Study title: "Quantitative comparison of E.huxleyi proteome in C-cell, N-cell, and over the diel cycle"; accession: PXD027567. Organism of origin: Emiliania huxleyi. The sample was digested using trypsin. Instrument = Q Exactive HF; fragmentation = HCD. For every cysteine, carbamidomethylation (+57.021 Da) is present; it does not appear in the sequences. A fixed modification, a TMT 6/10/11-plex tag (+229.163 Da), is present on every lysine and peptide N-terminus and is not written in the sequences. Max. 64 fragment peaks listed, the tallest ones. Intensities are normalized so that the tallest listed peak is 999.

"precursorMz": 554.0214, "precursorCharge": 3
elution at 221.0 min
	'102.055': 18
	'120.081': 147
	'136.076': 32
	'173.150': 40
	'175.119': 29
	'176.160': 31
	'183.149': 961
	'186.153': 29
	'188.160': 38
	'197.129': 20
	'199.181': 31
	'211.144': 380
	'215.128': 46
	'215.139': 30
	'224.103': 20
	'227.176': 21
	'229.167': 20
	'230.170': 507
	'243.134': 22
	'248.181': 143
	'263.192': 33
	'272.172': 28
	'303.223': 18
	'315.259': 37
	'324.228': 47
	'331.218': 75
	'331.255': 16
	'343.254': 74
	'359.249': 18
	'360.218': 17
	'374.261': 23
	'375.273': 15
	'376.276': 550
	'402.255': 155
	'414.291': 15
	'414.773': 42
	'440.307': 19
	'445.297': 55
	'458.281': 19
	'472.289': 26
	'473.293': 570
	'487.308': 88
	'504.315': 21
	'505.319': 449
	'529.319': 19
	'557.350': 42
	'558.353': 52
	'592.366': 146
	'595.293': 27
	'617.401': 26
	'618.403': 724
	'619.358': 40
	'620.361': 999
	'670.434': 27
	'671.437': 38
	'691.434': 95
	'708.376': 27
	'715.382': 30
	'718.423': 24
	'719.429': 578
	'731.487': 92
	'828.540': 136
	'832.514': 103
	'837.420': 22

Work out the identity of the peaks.
b4 620.361, internal IP-28 183.149, y3 618.403, b5 719.429, b3 473.293, y1 376.276, intact tag 230.170, y2 505.319, internal IP 211.144, b2 402.255, immonium F 120.081, a4 592.366, y5 828.540, b6 832.514, a5 691.434, y4 731.487, y2-18 487.308, b1 331.218, a3 445.297, internal IPI 324.228, y5^2 414.773, internal IL-28 199.181, internal LE-28 215.139, a2 374.261, internal LE 243.134, internal IL 227.176, a1 303.223, immonium E 102.055, y1-17 359.249

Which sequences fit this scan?
TAAFVIPILEK (very high)